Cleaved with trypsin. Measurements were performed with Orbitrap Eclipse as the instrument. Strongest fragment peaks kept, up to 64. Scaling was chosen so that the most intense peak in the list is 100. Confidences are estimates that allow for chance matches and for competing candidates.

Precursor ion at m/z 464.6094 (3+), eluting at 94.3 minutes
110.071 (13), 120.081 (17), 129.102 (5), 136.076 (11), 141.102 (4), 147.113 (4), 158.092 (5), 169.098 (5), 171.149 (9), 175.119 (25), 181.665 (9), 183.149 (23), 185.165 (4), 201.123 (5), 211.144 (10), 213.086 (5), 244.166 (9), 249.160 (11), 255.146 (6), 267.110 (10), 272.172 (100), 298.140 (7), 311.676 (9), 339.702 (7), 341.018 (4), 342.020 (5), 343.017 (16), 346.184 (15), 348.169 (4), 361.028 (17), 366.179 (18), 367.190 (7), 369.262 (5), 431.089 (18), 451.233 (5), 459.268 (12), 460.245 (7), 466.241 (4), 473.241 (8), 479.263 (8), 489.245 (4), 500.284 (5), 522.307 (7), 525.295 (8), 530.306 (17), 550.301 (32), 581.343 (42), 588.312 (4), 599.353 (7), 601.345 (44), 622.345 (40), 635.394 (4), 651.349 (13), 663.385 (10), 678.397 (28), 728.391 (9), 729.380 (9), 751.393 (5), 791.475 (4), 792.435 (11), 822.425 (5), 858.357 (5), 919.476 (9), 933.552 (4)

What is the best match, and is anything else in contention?
VRIPDPIAALGNR - 0.99

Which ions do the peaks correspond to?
{"b_2-NH3^2": 120.081, "y_1-NH3": 158.092, "y_1": 175.119, "b_6^2": 339.702, "y_3": 346.184, "b_3": 369.262, "y_4": 459.268, "y_5": 530.306, "b_5": 581.343, "y_6": 601.345, "b_6": 678.397, "b_7": 791.475, "b_9": 933.552}
Apparently also in the isolation window: HEVLAIEVLDPR, charge 3, m/z 464.26; its peaks: b_2 267.110, y_2 272.172, b_3 366.179, b_4 479.263, y_4 500.284, b_5 550.301, y_5 599.353, b_6 663.385, y_6 728.391